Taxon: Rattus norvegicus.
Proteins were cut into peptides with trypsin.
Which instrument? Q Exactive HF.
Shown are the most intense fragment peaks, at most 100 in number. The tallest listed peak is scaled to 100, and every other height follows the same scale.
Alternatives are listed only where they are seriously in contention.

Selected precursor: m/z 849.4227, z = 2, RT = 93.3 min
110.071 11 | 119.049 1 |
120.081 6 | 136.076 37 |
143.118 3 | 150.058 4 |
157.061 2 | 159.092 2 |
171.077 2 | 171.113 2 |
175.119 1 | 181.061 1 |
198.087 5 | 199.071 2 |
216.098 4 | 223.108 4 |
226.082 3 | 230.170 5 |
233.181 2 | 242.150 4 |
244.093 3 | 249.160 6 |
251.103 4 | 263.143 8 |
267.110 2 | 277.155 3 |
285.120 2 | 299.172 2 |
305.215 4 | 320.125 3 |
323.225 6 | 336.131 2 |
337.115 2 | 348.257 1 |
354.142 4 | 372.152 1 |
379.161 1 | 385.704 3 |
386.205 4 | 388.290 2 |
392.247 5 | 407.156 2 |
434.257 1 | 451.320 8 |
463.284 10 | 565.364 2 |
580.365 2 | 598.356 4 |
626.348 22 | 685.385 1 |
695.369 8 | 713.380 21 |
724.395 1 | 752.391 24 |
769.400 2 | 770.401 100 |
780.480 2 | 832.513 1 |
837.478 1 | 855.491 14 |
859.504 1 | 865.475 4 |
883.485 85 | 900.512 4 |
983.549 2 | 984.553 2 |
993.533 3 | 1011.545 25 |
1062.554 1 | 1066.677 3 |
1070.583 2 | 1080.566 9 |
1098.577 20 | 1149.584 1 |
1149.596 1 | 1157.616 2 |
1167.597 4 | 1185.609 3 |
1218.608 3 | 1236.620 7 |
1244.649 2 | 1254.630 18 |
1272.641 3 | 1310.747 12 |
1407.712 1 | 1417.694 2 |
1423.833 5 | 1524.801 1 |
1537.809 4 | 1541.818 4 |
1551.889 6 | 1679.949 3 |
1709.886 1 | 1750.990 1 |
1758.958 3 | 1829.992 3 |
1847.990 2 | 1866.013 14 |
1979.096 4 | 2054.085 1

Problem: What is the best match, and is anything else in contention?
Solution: (tmtpro)-SAYSGLQSSSYLM (99%)

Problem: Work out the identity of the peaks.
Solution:
770.401  b5
883.485  b6
136.076  imm Y
1011.545  b7
752.391  b5-H2O
626.348  b3
713.380  b4
1098.577  b8
1254.630  b10-H2O
855.491  a6
463.284  b2
1080.566  b8-H2O
695.369  b4-H2O
263.143  y2
249.160  int. YL-CO
392.247  b1
198.087  int. QS-H2O
305.215  whole tag
1167.597  b9-H2O
251.103  int. YS
223.108  int. YS-CO
216.098  int. QS
150.058  y1
865.475  b6-H2O
598.356  a3
242.150  int. LQ
386.205  int. SGLQ
1272.641  b10
993.533  b7-H2O
277.155  int. YL
1185.609  b9
143.118  int. GL-CO
171.113  int. GL
1157.616  a9
1070.583  a8
984.553  a7 13C
299.172  int. GLQ
1417.694  b11-H2O
1244.649  a10
983.549  a7
685.385  a4
379.161  int. AYSG

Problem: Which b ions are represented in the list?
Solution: b1, b2, b3, b4, b5, b6, b7, b8, b9 and b10.

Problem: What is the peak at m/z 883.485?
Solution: The ion b6 gives the peak at m/z 883.485; it corresponds to the first 6 residues (SAYSGL), charge 1+.